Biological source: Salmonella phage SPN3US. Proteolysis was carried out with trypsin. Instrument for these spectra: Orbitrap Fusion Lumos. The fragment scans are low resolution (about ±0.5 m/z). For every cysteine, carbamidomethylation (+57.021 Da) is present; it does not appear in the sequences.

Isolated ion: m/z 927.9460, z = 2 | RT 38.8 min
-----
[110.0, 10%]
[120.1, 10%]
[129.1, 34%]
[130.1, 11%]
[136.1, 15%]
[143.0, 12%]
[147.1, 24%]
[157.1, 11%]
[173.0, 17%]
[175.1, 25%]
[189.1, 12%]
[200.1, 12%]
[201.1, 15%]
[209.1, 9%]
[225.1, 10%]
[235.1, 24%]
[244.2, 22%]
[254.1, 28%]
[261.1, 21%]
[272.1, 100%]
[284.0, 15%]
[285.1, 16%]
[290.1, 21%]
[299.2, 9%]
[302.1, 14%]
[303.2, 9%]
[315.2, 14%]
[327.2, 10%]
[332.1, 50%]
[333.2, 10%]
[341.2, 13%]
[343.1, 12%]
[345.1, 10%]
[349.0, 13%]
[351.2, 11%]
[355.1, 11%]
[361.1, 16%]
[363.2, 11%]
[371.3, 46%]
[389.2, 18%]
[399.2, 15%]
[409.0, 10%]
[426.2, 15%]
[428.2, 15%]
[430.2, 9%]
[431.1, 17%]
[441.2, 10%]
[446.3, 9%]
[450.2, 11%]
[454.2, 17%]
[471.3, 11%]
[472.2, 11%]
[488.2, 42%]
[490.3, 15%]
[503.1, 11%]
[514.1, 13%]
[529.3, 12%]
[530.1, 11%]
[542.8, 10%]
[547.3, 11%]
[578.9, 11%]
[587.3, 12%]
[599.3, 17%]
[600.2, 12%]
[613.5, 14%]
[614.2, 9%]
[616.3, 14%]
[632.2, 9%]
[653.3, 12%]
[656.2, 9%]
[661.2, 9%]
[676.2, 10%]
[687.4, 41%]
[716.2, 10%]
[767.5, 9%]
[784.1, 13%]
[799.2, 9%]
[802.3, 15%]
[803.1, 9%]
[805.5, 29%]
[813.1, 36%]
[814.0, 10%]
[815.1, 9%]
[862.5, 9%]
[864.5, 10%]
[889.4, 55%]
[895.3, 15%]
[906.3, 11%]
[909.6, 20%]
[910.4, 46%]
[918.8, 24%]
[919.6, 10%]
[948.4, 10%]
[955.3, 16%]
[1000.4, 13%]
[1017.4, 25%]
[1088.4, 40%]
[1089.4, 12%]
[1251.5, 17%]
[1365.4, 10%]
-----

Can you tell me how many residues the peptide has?
The peptide is 19 residues long.

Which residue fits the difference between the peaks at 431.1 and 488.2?
The gap is 57.1, which matches glycine (G), residue mass 57.0.

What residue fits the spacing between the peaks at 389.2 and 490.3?
It works out to 101.1, which fits threonine (T) (residue mass 101.0).

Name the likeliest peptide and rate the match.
{"TSTVTGGYAQSDAQGVANK": "99%"}

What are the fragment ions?
y(1)-18 = 129.1; imm(Y) = 136.1; y(1) = 147.1; b(2) = 189.1; y(2) = 261.1; b(3)-18 = 272.1; b(3) = 290.1; y(3) = 332.1; a(4) = 361.1; b(4)-18 = 371.3; b(4) = 389.2; y(4) = 431.1; y(5)-17 = 471.3; b(5)-18 = 472.2; y(5) = 488.2; b(5) = 490.3; b(6) = 547.3; y(6)-17 = 599.3; y(6) = 616.3; y(7) = 687.4; y(8) = 802.3; y(9) = 889.4; precursor-18(2+) = 918.8; b(10)-18 = 948.4; y(10) = 1017.4; y(11) = 1088.4; y(11) isotope = 1089.4; y(12) = 1251.5

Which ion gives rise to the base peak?
The ion observed at m/z 272.1 is b(3)-18. It represents the first 3 residues (TST), charge 1+ after loss of water.

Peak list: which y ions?
y1, y2, y3, y4, y5, y6, y7, y8, y9, y10, y11 and y12.

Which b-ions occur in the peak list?
b2, b3, b4, b5 and b6.

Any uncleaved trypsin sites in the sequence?
It has none.